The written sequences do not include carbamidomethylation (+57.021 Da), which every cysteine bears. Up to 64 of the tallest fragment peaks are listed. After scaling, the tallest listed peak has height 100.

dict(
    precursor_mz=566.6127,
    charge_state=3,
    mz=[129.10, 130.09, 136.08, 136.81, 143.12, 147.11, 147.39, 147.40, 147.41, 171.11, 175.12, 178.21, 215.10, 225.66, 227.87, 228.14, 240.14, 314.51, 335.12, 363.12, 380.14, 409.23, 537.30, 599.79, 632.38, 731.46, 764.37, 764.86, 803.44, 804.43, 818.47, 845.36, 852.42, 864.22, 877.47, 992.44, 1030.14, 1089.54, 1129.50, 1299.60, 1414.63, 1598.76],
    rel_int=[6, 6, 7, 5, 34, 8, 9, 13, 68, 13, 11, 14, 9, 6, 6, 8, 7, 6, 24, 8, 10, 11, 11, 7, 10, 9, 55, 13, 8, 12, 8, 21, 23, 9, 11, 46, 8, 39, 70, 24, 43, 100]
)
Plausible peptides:
* VALN(deam)GIHFCEFPHR | 98%
Mods: deamidation on N4
Chemical formula: C77H112N22O20S
Calculated mass: 1696.8144 Da
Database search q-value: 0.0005
Marked peaks: 143.12 a2, 171.11 b2, 175.12 y1, 409.23 y3, 764.37 y12(2+), 845.36 y6, 992.44 y7, 1129.50 y8, 1299.60 y10, 1414.63 y11, 1598.76 y13

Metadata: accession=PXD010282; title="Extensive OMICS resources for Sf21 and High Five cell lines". Species listed for the study: Spodoptera frugiperda and Trichoplusia ni. Peptides were generated by digestion with trypsin. These are deconvoluted peaks, so an ion of higher charge, the precursor included, can appear at its 1+ m/z.